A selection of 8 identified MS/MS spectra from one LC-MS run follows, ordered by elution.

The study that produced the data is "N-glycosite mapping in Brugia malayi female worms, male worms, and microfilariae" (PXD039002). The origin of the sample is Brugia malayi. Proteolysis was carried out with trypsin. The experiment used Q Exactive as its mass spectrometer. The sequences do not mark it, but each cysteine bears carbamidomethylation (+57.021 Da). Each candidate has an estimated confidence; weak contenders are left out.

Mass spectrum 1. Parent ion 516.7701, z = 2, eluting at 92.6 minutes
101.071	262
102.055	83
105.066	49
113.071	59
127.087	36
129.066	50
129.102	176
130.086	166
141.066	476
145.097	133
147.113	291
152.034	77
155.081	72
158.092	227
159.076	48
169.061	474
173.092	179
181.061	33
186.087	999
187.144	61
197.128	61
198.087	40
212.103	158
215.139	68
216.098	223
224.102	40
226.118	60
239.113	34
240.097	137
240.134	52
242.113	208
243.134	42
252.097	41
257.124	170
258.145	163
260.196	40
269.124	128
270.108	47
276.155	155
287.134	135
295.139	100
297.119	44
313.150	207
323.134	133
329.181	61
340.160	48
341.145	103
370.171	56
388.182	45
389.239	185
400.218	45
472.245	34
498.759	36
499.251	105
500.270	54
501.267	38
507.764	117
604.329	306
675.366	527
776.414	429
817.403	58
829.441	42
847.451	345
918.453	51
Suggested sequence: ANATASQLEK (secure, 99%)
Chemical formula: C42H73N13O17
Theoretical neutral mass: 1031.5247 Da
Explained intensity: 79%
Stretches of unproven order: A1-N2, S6-Q7
Annotated peaks:
* 147.113 = y(1) +K
* 276.155 = y(2) +E
* 389.239 = y(3) +L
* 604.329 = y(5) +SQ
* 675.366 = y(6) +A
* 776.414 = y(7) +T
* 847.451 = y(8) +A
* 186.087 = b(2) +AN
* 257.124 = b(3) +A
* 129.102 = y(1)-H2O
* 130.086 = y(1)-NH3
* 258.145 = y(2)-H2O
* 500.270 = y(4)-NH3
* 329.181 = y(6)-H2O++
* 829.441 = y(8)-H2O
* 472.245 = y(9)-H2O++
* 169.061 = b(2)-NH3
* 239.113 = b(3)-H2O
* 240.097 = b(3)-NH3
* 340.160 = b(4)-H2O
* 341.145 = b(4)-NH3
* 158.092 = a(2)
* 507.764 = precursor-H2O++
* 141.066 = internal-AS-H2O
* 145.097 = internal-AT-CO
* 155.081 = internal-AT-H2O
* 159.076 = internal-AS
* 173.092 = internal-AT
* 198.087 = internal-SQ-H2O
* 215.139 = internal-LE-CO
* 216.098 = internal-SQ
* 243.134 = internal-LE
* 269.124 = internal-NAT-H2O
* 287.134 = internal-NAT
* 388.182 = internal-TASQ
* 400.218 = internal-ASQL
* 101.071 = Q immonium
* 102.055 = E immonium

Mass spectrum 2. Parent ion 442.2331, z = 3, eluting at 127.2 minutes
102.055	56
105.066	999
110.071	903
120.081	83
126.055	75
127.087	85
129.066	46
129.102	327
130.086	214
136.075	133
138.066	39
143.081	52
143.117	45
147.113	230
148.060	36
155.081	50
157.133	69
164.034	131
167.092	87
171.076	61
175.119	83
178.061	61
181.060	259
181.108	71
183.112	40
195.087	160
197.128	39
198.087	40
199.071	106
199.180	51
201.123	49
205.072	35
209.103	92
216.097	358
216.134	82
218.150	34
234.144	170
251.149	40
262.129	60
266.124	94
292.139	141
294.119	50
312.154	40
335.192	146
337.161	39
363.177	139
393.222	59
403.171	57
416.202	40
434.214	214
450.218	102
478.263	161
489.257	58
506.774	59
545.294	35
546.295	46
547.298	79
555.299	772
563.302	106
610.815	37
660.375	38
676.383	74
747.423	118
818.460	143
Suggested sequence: SQPGHAAIIDTSK (secure, 99%)
Chemical formula: C56H93N17O20
Theoretical neutral mass: 1323.6783 Da
Explained intensity: 67%
Protein: BMA-TLN-1, isoform a (bma-tln-1, A0A0J9Y905)
Protein positions: 1463-1475
Stretches of unproven order: S1-Q2
Annotated peaks:
* 147.113 = y(1) +K
* 234.144 = y(2) +S
* 335.192 = y(3) +T
* 450.218 = y(4) +D
* 563.302 = y(5) +I
* 676.383 = y(6) +I
* 747.423 = y(7) +A
* 818.460 = y(8) +A
* 478.263 = y(9)++ +H
* 506.774 = y(10)++ +G
* 555.299 = y(11)++ +P
* 216.097 = b(2) +SQ
* 129.102 = y(1)-H2O
* 130.086 = y(1)-NH3
* 216.134 = y(2)-H2O
* 545.294 = y(5)-H2O
* 546.295 = y(11)-H2O++
* 610.815 = y(12)-NH3++
* 198.087 = b(2)-H2O
* 199.071 = b(2)-NH3
* 127.087 = internal-PG-CO
* 143.081 = internal-AA
* 155.081 = internal-PG
* 167.092 = internal-GH-CO
* 181.108 = internal-HA-CO
* 195.087 = internal-GH
* 209.103 = internal-HA
* 266.124 = internal-GHA
* 292.139 = internal-PGH
* 337.161 = internal-GHAA
* 363.177 = internal-PGHA
* 393.222 = internal-HAAI
* 434.214 = internal-PGHAA
* 547.298 = internal-PGHAAI
* 110.071 = H immonium

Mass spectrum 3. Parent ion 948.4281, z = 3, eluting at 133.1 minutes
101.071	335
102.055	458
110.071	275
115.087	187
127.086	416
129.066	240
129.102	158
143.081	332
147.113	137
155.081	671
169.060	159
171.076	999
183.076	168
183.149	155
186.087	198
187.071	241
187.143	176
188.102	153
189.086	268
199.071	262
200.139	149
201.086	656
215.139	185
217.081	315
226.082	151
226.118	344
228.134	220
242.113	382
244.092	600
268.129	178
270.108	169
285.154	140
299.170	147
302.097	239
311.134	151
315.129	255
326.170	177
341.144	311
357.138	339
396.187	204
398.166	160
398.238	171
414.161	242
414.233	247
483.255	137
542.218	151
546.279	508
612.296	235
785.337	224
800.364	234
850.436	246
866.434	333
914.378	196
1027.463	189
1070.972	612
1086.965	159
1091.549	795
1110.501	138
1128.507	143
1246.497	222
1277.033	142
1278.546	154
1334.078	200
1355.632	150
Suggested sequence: NEAGEANVELTLNIEGPLDEGADDASEA (probable, 90%)
Chemical formula: C116H183N31O52
Theoretical neutral mass: 2842.2628 Da
Explained intensity: 20%
Protein: BMA-DIM-1 (bma-dim-1, A0A0K0J5A2)
Protein positions: 294-321
Stretches of unproven order: N1-E2, G4-V8, L12-N13, I14-E15, G16-A28
Annotated peaks:
* 1246.497 = y(13)
* 244.092 = b(2) +NE
* 315.129 = b(3) +A
* 785.337 = b(8)
* 914.378 = b(9) +E
* 1027.463 = b(10) +L
* 1128.507 = b(11) +T
* 1355.632 = b(13) +LN
* 201.086 = y(2)-H2O
* 226.082 = b(2)-H2O
* 1110.501 = b(11)-H2O
* 102.055 = E immonium

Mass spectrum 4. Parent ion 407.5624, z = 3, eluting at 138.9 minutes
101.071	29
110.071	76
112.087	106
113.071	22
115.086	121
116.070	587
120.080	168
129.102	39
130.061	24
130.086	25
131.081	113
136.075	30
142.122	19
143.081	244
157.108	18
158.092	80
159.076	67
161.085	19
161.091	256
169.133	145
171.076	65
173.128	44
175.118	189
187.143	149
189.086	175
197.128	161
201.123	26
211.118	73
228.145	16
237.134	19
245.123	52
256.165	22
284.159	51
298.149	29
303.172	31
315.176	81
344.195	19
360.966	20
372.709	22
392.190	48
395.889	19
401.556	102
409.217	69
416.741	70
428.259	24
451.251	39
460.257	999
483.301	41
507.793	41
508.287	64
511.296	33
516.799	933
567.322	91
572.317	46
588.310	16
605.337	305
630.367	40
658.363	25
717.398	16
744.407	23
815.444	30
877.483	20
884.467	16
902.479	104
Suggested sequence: STISARPVFSR (secure, 99%)
Chemical formula: C53H89N17O16
Theoretical neutral mass: 1219.6673 Da
Explained intensity: 73%
Stretches of unproven order: A5-R6, F9-S10
Annotated peaks:
* 175.118 = y(1) +R
* 409.217 = y(3) +FS
* 508.287 = y(4) +V
* 605.337 = y(5) +P
* 303.172 = y(5)++
* 416.741 = y(7)++ +AR
* 460.257 = y(8)++ +S
* 516.799 = y(9)++ +I
* 567.322 = y(10)++ +T
* 189.086 = b(2) +ST
* 157.108 = y(1)-H2O
* 158.092 = y(1)-NH3
* 245.123 = y(2)-NH3
* 392.190 = y(3)-NH3
* 588.310 = y(5)-NH3
* 744.407 = y(6)-NH3
* 372.709 = y(6)-NH3++
* 815.444 = y(7)-NH3
* 902.479 = y(8)-NH3
* 451.251 = y(8)-H2O++
* 507.793 = y(9)-H2O++
* 171.076 = b(2)-H2O
* 284.159 = b(3)-H2O
* 161.091 = a(2)
* 401.556 = precursor-H2O+++
* 131.081 = internal-SA-CO
* 159.076 = internal-SA
* 169.133 = internal-PV-CO
* 173.128 = internal-IS-CO
* 197.128 = internal-PV
* 201.123 = internal-IS
* 228.145 = internal-AR
* 315.176 = internal-SAR
* 344.195 = internal-PVF
* 428.259 = internal-ISAR
* 112.087 = R-NH3 immonium
* 120.080 = F immonium

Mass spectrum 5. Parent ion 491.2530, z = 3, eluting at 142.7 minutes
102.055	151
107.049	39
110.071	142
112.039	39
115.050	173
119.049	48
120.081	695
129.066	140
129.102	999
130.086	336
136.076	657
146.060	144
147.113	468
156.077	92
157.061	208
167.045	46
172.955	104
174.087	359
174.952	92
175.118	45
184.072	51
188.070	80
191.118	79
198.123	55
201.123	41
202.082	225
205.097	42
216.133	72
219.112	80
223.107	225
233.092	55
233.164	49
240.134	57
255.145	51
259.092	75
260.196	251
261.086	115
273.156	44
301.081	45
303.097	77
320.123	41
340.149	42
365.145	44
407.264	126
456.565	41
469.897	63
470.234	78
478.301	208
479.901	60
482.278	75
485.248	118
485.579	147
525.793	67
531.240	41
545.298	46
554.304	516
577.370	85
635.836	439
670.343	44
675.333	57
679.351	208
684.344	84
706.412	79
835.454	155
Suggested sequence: NSYGSKEEVAFLK (secure, 99%)
Chemical formula: C66H102N16O22
Theoretical neutral mass: 1470.7355 Da
Explained intensity: 73%
Protein: non-specific serine/threonine protein kinase (bma-unc-22, A0A0K0JSP5)
Protein positions: 6266-6278
Stretches of unproven order: none
Annotated peaks:
* 147.113 = y(1) +K
* 260.196 = y(2) +L
* 407.264 = y(3) +F
* 478.301 = y(4) +A
* 577.370 = y(5) +V
* 706.412 = y(6) +E
* 835.454 = y(7) +E
* 482.278 = y(8)++ +K
* 525.793 = y(9)++ +S
* 554.304 = y(10)++ +G
* 635.836 = y(11)++ +Y
* 679.351 = y(12)++ +S
* 202.082 = b(2) +NS
* 365.145 = b(3) +Y
* 129.102 = y(1)-H2O
* 130.086 = y(1)-NH3
* 545.298 = y(10)-H2O++
* 670.343 = y(12)-H2O++
* 184.072 = b(2)-H2O
* 174.087 = a(2)
* 485.248 = precursor-H2O+++
* 485.579 = precursor-NH3+++
* 191.118 = internal-AF-CO
* 198.123 = internal-SK-H2O
* 216.133 = internal-SK
* 219.112 = internal-AF
* 255.145 = internal-GSK-H2O
* 259.092 = internal-EE
* 273.156 = internal-GSK
* 102.055 = E immonium
* 120.081 = F immonium
* 136.076 = Y immonium

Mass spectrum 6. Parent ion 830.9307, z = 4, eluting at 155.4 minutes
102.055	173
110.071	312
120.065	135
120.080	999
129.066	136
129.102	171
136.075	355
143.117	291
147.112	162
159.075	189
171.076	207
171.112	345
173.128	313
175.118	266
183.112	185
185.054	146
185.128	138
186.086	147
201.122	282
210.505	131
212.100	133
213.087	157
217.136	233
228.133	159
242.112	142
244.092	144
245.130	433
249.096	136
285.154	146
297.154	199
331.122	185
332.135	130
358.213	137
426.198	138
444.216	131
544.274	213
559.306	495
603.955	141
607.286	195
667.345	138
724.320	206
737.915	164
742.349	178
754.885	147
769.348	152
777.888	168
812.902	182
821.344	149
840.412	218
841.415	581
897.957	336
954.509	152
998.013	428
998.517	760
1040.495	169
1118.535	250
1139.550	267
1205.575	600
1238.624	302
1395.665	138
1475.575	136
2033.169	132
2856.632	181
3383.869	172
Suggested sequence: AVNEQGAAVTSANISILGADSLVVDTQHPDSLK (probable, 90%)
Chemical formula: C141H234N40O52
Theoretical neutral mass: 3319.6896 Da
Explained intensity: 42%
Protein: Prion-like-, putative (Bma-ketn-1, A0A4E9FQM8)
Protein positions: 2672-2704
Stretches of unproven order: A1-V2, E4-V9, T10-I14, A19-L22, D25-H28, P29-L32
Annotated peaks:
* 147.112 = y(1) +K
* 559.306 = y(5)
* 1040.495 = y(9)
* 1139.550 = y(10) +V
* 1238.624 = y(11) +V
* 812.902 = y(15)++
* 841.415 = y(16)++ +G
* 897.957 = y(17)++ +L
* 954.509 = y(18)++ +I
* 998.013 = y(19)++ +S
* 171.112 = b(2) +AV
* 285.154 = b(3) +N
* 840.412 = b(9)
* 129.102 = y(1)-H2O
* 667.345 = y(12)-H2O++
* 724.320 = b(8)-NH3
* 1395.665 = b(15)-H2O
* 143.117 = a(2)
* 244.092 = internal-GAD
* 331.122 = internal-GADS
* 102.055 = E immonium
* 110.071 = H immonium
* 998.517 = y(19)++ iso1

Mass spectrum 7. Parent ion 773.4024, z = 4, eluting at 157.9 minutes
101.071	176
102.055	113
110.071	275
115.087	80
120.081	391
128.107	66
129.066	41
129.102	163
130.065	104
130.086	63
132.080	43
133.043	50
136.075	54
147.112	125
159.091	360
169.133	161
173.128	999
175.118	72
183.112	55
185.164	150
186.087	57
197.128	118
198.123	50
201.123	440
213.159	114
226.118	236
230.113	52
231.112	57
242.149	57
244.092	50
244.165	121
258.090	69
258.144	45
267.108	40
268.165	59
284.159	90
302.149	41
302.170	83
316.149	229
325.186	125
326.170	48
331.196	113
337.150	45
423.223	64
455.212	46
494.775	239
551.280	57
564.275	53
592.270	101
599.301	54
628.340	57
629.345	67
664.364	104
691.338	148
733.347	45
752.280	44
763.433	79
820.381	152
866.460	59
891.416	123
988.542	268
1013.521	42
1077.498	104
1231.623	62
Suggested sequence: TVTVDLPVEEHVPCIVANEPQVIQFEK (probable, 90%)
Chemical formula: C138H220N34O44S
Theoretical neutral mass: 3089.5743 Da
Explained intensity: 74%
Protein: BMA-HSP-110 (bma-hsp-110, A0A0K0IYH1)
Protein positions: 561-587
Stretches of unproven order: T1-V2, V4-L6, P7-A17, N18-E19, P20-Q21, F25-E26
Annotated peaks:
* 147.112 = y(1) +K
* 423.223 = y(3) +FE
* 551.280 = y(4) +Q
* 664.364 = y(5) +I
* 763.433 = y(6) +V
* 988.542 = y(8) +PQ
* 494.775 = y(8)++
* 1231.623 = y(10) +NE
* 201.123 = b(2) +TV
* 302.170 = b(3) +T
* 629.345 = b(6) +VDL
* 129.102 = y(1)-H2O
* 130.086 = y(1)-NH3
* 258.144 = y(2)-H2O
* 183.112 = b(2)-H2O
* 284.159 = b(3)-H2O
* 173.128 = a(2)
* 169.133 = internal-PV-CO
* 185.164 = internal-IV-CO
* 186.087 = internal-AN
* 197.128 = internal-PV
* 198.123 = internal-PQ-CO
* 213.159 = internal-IV
* 226.118 = internal-PQ
* 242.149 = internal-IQ
* 244.092 = internal-NE
* 258.090 = internal-PC
* 267.108 = internal-EH
* 316.149 = internal-TVD
* 325.186 = internal-PQV
* 326.170 = internal-DLP
* 455.212 = internal-PVEE
* 592.270 = internal-PVEEH
* 691.338 = internal-PVEEHV
* 101.071 = Q immonium
* 102.055 = E immonium
* 110.071 = H immonium
* 120.081 = F immonium
* 133.043 = C(cam) immonium

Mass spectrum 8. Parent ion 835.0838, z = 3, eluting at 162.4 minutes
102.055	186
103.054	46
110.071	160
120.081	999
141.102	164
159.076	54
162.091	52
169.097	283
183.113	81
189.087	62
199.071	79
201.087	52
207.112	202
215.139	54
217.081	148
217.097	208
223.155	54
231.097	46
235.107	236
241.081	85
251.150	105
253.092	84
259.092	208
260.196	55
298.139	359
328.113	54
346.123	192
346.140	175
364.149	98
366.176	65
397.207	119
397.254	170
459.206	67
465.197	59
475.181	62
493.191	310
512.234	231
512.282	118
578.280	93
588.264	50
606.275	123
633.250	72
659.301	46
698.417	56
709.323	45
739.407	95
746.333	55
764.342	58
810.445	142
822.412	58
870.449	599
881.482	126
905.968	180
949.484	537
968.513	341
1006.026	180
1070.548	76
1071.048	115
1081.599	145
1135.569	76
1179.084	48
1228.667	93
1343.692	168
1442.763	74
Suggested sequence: FSEEISAPAEVDFLSAANIDHLK (secure, 99%)
Chemical formula: C112H171N27O38
Theoretical neutral mass: 2502.2278 Da
Explained intensity: 94%
Protein: Uncharacterized protein (Bm10580, A0A4E9FNS9)
Protein positions: 325-347
Stretches of unproven order: F1-S2, P8-E10, N18-I19, L22-K23
Annotated peaks:
* 260.196 = y(2) +LK
* 397.254 = y(3) +H
* 512.282 = y(4) +D
* 739.407 = y(6) +NI
* 810.445 = y(7) +A
* 881.482 = y(8) +A
* 968.513 = y(9) +S
* 1081.599 = y(10) +L
* 1228.667 = y(11) +F
* 1343.692 = y(12) +D
* 1442.763 = y(13) +V
* 870.449 = y(16)++ +PAE
* 905.968 = y(17)++ +A
* 949.484 = y(18)++ +S
* 1006.026 = y(19)++ +I
* 1070.548 = y(20)++ +E
* 235.107 = b(2) +FS
* 364.149 = b(3) +E
* 493.191 = b(4) +E
* 606.275 = b(5) +I
* 764.342 = b(7) +SA
* 217.097 = b(2)-H2O
* 346.140 = b(3)-H2O
* 475.181 = b(4)-H2O
* 588.264 = b(5)-H2O
* 746.333 = b(7)-H2O
* 207.112 = a(2)
* 465.197 = a(4)
* 578.280 = a(5)
* 141.102 = internal-AP-CO
* 159.076 = internal-SA
* 169.097 = internal-AP
* 189.087 = internal-SE-CO
* 199.071 = internal-SE-H2O
* 201.087 = internal-AE
* 217.081 = internal-SE
* 223.155 = internal-HL-CO
* 231.097 = internal-EE-CO
* 241.081 = internal-EE-H2O
* 251.150 = internal-HL
* 253.092 = internal-DH
* 259.092 = internal-EE
* 298.139 = internal-PAE
* 328.113 = internal-SEE-H2O
* 346.123 = internal-SEE
* 366.176 = internal-IDH
* 397.207 = internal-PAEV
* 459.206 = internal-SEEI
* 512.234 = internal-PAEVD
* 659.301 = internal-PAEVDF
* 102.055 = E immonium
* 110.071 = H immonium
* 120.081 = F immonium
* 1071.048 = y(20)++ iso1